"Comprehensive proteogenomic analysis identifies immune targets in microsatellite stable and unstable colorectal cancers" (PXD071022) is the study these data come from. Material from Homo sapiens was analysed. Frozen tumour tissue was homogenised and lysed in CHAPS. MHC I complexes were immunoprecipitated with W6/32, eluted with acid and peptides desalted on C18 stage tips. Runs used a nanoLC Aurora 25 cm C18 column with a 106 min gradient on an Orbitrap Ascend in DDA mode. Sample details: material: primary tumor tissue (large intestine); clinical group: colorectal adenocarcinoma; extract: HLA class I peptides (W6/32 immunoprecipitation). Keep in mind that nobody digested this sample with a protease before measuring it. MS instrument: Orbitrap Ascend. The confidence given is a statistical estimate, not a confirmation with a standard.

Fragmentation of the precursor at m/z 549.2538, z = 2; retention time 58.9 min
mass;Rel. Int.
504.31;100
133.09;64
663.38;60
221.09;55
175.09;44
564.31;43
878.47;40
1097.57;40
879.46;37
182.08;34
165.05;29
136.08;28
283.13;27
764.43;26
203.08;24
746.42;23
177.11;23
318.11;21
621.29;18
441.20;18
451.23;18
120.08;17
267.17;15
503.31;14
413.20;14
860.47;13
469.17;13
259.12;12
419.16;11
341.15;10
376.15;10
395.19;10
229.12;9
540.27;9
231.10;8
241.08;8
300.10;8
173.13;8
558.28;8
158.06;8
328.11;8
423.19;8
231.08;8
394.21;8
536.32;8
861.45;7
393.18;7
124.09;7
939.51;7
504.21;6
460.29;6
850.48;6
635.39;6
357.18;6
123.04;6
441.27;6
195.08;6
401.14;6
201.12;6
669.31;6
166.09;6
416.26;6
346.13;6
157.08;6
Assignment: EESIVEQTY (confidence 99%)
Modified residues: none; Calculated monoisotopic mass: 1096.4924 Da; Precursor error: +0.6 ppm; Matched intensity: 16%; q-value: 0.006; Protein match: GA-binding protein alpha chain (GABPA, Q06546); Protein positions: 24-32; Order not shown by the fragments: E1-S3, I4-V5, E6-Q7
Fragment ions: Y immonium 136.08 | y1 182.08 | a2 231.10 | b2-18 241.08 | y2 283.13 | b3-18 328.11 | b3 346.13 | y3-18 393.18 | b4-18 441.20 | b5-18 540.27 | b5 558.28 | y5-18 621.29 | b6-18 669.31